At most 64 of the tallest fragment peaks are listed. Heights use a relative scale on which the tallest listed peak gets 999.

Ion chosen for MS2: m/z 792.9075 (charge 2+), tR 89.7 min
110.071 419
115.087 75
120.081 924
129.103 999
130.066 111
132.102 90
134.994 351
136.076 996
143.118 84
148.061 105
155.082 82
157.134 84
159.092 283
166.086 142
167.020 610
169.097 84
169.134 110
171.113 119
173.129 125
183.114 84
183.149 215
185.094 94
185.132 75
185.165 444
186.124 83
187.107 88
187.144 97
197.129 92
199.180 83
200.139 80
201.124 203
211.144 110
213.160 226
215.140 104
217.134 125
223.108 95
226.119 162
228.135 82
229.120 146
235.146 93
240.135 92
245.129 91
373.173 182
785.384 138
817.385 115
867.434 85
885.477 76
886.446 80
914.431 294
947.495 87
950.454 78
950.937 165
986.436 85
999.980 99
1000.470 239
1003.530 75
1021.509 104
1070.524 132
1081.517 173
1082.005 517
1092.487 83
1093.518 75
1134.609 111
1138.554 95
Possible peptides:
1. KNLTQYSWLLDGF	good
Modifications: none
Calculated mass: 1583.7984 Da
Precursor error: +1.3 ppm
Explained intensity: 26%
Bond coverage: 5 of 12
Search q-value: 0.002
Protein: GTP:AMP phosphotransferase AK3, mitochondrial (AK3, Q9UIJ7)
Organism: Homo sapiens
Ions assigned: 120.08 immonium F, 136.08 immonium Y, 159.09 immonium W, 166.09 y1, 223.11 y2, 226.12 b2-NH3, 1000.47 y8, 1021.51 b8, 1134.61 b9

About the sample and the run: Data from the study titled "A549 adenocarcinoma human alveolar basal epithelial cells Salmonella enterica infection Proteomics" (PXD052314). Species in the dataset: Escherichia coli and Homo sapiens. Experimental condition: strain: A549; material: cells. No digest: the peptides were measured without adding a protease. Mass spectrometer: Orbitrap Exploris 480. Fragmentation method: HCD.